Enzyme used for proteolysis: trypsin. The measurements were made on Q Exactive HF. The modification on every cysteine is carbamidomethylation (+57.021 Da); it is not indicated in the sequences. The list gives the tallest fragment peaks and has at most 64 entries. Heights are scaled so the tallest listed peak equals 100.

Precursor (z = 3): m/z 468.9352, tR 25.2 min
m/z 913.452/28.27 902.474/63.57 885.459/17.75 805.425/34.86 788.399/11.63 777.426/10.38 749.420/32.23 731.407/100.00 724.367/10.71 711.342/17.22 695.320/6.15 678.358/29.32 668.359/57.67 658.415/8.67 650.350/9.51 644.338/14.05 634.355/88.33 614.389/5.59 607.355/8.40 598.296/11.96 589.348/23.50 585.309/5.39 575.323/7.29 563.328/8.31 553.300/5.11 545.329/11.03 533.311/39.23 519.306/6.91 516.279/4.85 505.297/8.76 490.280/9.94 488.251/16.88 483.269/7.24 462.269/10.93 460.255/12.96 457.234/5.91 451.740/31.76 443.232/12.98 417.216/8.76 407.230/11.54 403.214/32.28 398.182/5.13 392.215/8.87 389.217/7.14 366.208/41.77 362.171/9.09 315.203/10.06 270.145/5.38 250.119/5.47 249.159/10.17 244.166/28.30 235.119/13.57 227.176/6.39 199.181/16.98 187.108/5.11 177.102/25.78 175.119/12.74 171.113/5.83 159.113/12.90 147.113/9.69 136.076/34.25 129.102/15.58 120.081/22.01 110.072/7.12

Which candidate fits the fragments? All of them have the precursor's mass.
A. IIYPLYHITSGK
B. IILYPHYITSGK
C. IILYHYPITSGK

B, i.e. IILYPHYITSGK. The b and y ions that match come to 6 for A, 9 for B and 6 for C.

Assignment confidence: almost certain, 99%
Ion assignments: immonium H 110.072, y1-H2O 129.102, immonium Y 136.076, y1 147.113, y2-NH3 187.108, a2 199.181, b2 227.176, y4 392.215, int. YPH 398.182, y7++ 403.214, y8++ 451.740, y5 505.297, y6-H2O 650.350, y6 668.359, y7-NH3 788.399, y7 805.425, y8 902.474